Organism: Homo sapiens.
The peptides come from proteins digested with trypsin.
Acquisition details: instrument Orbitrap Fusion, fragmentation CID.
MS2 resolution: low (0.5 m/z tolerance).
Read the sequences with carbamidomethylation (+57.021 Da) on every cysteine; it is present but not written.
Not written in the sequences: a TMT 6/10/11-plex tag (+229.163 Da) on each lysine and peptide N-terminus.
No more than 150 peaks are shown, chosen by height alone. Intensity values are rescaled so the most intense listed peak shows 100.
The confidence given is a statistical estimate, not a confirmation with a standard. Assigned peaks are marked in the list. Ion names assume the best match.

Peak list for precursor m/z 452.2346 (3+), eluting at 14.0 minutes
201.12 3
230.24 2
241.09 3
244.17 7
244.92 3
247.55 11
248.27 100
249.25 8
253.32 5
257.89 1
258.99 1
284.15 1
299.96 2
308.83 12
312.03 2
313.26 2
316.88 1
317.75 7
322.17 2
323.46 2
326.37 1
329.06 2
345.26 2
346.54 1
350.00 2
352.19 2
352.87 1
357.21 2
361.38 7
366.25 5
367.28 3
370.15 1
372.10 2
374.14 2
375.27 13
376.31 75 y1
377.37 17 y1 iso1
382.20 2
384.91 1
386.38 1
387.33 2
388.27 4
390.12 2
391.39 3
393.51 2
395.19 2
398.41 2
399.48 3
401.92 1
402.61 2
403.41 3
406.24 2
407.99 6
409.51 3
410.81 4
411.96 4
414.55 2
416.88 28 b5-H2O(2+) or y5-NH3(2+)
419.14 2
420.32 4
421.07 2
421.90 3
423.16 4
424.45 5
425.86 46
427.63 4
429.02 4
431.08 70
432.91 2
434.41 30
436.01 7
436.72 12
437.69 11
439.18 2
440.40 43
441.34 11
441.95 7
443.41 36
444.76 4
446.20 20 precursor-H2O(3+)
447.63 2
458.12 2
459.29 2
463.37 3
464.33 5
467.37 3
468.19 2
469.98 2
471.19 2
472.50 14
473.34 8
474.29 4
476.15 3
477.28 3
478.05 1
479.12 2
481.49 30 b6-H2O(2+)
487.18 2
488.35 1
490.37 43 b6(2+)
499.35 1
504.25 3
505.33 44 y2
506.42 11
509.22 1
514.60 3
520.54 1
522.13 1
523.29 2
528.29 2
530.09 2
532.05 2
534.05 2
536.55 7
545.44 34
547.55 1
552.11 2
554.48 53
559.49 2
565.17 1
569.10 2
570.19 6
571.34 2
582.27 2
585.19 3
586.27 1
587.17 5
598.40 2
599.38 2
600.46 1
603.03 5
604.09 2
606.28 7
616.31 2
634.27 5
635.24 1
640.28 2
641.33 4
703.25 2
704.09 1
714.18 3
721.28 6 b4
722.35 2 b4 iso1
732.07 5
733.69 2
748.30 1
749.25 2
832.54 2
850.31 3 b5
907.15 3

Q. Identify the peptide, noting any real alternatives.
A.
- EM[Oxidation]TNEEK (85%)

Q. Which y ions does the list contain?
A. y1 and y2.

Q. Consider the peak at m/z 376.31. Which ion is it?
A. m/z: 376.31 | Ion: y1 | Description: the last residue (K), charge 1+

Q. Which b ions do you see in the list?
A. b4, b5 and b6.